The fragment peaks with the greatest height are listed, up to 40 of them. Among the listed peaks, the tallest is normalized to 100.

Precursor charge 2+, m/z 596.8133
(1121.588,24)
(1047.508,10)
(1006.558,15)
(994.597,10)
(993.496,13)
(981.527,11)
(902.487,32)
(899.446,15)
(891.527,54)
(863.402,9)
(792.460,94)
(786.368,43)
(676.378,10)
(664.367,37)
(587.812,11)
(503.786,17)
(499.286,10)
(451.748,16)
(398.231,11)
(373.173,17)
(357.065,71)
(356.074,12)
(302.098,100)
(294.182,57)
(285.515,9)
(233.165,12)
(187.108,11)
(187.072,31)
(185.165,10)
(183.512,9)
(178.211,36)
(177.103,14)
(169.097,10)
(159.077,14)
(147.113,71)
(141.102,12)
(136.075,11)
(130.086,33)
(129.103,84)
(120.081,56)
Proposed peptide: ADDVKEQIFK
Chance of being right: 0.99
Formula: C53H85N13O18 | Calculated monoisotopic mass: 1191.6136 Da | Bonds covered: 8 of 9 | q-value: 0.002 | Source protein: Small ribosomal subunit protein uS15 (RpS13, Q962R6) | Protein positions: 30-39 | Species: Spodoptera frugiperda | Neutral mass: 1191.612 Da
Marked peaks: F immonium 120.081, y1-H2O 129.103, y1-NH3 130.086, y1 147.113, a2 159.077, b2 187.072, y2 294.182, b3 302.098, int KEQI 499.286, y8^2+ 503.786, p-H2O^2+ 587.812, y5 664.367, b7 786.368, y6 792.460, y7 891.527, b8 899.446, y8 1006.558, y9 1121.588

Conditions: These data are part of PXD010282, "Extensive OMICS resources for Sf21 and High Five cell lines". The study covers Spodoptera frugiperda and Trichoplusia ni. Experimental condition: strain: High Five; material: cells; extract: tryptic peptides, high pH reversed-phase prefractionated; method: MaxQuant Andromeda peak list, HCD FTMS. Digestion was done with trypsin. Fragment m/z values are singly charged equivalents where a charge could be assigned, and as recorded otherwise.